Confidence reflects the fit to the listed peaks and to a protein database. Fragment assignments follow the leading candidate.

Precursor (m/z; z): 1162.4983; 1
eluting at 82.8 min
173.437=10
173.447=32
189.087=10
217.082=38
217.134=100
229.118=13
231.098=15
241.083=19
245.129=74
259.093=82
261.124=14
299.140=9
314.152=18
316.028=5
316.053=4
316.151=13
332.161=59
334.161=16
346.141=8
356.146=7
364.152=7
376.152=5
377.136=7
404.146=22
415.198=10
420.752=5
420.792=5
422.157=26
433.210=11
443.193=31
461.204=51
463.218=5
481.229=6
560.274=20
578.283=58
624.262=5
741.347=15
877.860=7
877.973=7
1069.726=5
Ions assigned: 229.12 -> y2-H2O, 231.10 -> a2, 259.09 -> b2, 314.15 -> PFS-H2O internal, 316.15 -> y3-H2O, 332.16 -> PFS internal, 334.16 -> y3, 346.14 -> FSE-H2O internal, 364.15 -> FSE internal, 422.16 -> b3, 461.20 -> PFSE internal, 463.22 -> y4-H2O, 481.23 -> y4, 560.27 -> y5-H2O, 578.28 -> y5, 741.35 -> y6
Rank 1: EEYYPFSEV
How sure: very strong
Molecular formula: C55H71N9O19
Mass error: +3.8 ppm
Explained intensity: 48%
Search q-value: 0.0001
Organism: Homo sapiens
Residues the ladder does not order: S7-V9

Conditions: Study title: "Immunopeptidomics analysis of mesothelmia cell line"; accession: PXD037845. Species: Homo sapiens. HLA class I immunopeptidome of a patient-derived epithelioid mesothelioma cell line, explored to find candidate tumor antigens (cancer testis antigens, endogenous retrovirus-derived and modified peptides) for vaccines. HLA-I peptides were immunoprecipitated from one cell line and fractionated into 10 pooled RP-HPLC fractions, each analysed by LC-MS/MS. The peptides were measured without protease digestion. Measured on Orbitrap Fusion.